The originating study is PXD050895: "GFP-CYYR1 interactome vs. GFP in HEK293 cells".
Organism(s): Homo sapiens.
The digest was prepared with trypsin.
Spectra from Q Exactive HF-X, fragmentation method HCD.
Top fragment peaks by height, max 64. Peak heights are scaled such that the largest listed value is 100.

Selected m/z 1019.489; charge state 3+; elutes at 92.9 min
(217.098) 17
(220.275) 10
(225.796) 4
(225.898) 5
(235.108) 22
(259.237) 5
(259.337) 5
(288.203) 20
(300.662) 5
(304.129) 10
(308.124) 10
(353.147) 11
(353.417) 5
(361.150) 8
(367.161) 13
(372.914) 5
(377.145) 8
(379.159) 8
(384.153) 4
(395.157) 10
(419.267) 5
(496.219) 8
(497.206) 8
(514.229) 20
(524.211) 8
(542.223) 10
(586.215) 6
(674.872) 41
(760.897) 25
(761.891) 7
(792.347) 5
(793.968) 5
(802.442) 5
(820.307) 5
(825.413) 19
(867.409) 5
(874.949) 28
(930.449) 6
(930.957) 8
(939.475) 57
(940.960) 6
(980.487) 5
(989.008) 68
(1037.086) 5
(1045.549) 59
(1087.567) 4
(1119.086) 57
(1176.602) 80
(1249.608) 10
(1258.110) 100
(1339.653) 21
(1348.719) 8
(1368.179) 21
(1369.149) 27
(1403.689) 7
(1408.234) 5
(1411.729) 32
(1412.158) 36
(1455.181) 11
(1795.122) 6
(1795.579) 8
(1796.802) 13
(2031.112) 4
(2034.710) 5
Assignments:
  1258.110 y21++
  1176.602 y20++
  989.008 y17++
  1045.549 y18++
  1119.086 y19++
  939.475 y16++
  674.872 y11++
  874.949 y15++
  760.897 y13++
  235.108 b2
  1339.653 y22++
  1368.179 y23++
  514.229 a5
  288.203 y2
  825.413 y14++
  217.098 b2-H2O
  1455.181 y25++
  304.129 b3-H2O
  542.223 b5
  395.157 internal SSGY
  1249.608 y21-NH3++
  308.124 internal SGY
  361.150 b4-H2O
  930.957 y16-NH3++
  379.159 b4
  1348.719 y11
  524.211 b5-H2O
  930.449 y16-H2O++
  820.307 b7
  980.487 y17-NH3++
  802.442 y7
  384.153 internal GYY
Interpretation: FSSGYYDFLVEVEGDNRYIANTVELR
P(correct): 99%
Also possible: none found
Chemical formula: C138H202N34O45; Theoretical neutral mass: 3055.4563 Da; Cleavages seen: 16 of 25; Organism: Homo sapiens